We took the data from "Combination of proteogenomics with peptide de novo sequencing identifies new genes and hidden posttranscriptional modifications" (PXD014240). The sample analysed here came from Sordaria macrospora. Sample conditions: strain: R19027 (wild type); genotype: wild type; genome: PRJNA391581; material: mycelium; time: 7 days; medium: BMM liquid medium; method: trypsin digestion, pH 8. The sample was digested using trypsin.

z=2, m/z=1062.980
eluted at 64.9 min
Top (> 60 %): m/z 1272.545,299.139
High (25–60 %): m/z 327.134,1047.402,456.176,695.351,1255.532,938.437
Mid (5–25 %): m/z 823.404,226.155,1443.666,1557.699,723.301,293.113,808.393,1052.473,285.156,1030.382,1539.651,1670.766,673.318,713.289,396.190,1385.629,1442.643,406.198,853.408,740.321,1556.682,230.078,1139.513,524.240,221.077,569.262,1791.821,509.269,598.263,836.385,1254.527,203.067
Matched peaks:
221.077: y2
1047.402: y9
1272.545: y11
1385.629: y12
1442.643: y13
1556.682: y14
327.134: b2
456.176: b3
569.262: b4
740.321: b6
853.408: b7
203.067: y2-H2O
1030.382: y9-NH3
1254.527: y11-H2O
1255.532: y11-NH3
1539.651: y14-NH3
723.301: b6-NH3
836.385: b7-NH3
299.139: a2
226.155: internal-PK
230.078: internal-DN
285.156: internal-LNG
293.113: internal-YE
406.198: internal-YEL
509.269: internal-PKPEG
598.263: internal-PEGWQ
695.351: internal-PKPEGW
713.289: internal-PEGWQD
Match: YYELNGLPKPEGWQDNSD
Confidence in the match: 90%
Mods: none
Elemental formula: C95H133N23O33
Intensity explained: 79%
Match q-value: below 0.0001
Precursor neutral mass: 2123.945 Da
Residues the ladder does not order: P8-K9, P10-N16, S17-D18